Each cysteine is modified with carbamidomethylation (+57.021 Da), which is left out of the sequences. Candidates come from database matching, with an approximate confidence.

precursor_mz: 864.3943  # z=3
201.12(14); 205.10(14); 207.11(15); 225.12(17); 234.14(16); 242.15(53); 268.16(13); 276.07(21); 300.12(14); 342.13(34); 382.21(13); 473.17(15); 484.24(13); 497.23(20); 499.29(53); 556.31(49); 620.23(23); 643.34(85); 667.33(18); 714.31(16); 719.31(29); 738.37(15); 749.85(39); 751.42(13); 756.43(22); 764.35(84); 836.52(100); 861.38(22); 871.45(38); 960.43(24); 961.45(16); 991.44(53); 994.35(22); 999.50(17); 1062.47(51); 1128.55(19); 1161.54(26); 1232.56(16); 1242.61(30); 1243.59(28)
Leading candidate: IQPEDMFVCDINEQDISGPPASK selected as M+1
Match probability: 85%
Alternatives: IQPEDMFVCDIN[+0.9840]EQDISGPPASK 5%
PTMs: only the fixed ones
Matched intensity: 46%
Bonds covered: 13 of 22
From protein: Methylthioribulose-1-phosphate dehydratase (Apip, G3GYY9)
Taxon: Cricetulus griseus
Residues the ladder does not order: I1-Q2, P3-M6, C9-I11, P19-A21, S22-K23
Peak annotations (top candidate): b2-NH3+ at 225.12 | y2+ at 234.14 | b2+ at 242.15 | int(PED) at 342.13 | int(PEDM) at 473.17 | y5+ at 499.29 | y6+ at 556.31 | y7+ at 643.34 | b6+ at 714.31 | int(PEDMFV) at 719.31 | y8+ at 756.43 | b7+ at 861.38 | y9+ at 871.45 | b8+ at 960.43 | y10+ at 999.50 | y11+ at 1128.55 | y12+ at 1242.61

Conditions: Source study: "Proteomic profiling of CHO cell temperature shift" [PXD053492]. The analysed material came from Cricetulus griseus. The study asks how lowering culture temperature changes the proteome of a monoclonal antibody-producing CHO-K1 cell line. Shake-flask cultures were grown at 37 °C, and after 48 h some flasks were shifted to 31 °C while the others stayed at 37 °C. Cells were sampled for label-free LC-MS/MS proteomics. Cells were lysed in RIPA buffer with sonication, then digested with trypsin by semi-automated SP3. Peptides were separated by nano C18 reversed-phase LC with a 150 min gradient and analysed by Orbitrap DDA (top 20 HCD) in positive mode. Experimental condition: strain: CHO-K1 (monoclonal antibody producing); material: cells; medium: SFM-II; treatment: temperature shift to 31 °C. The proteins underwent trypsin digestion. The instrument was Orbitrap Eclipse, and the fragmentation method was HCD.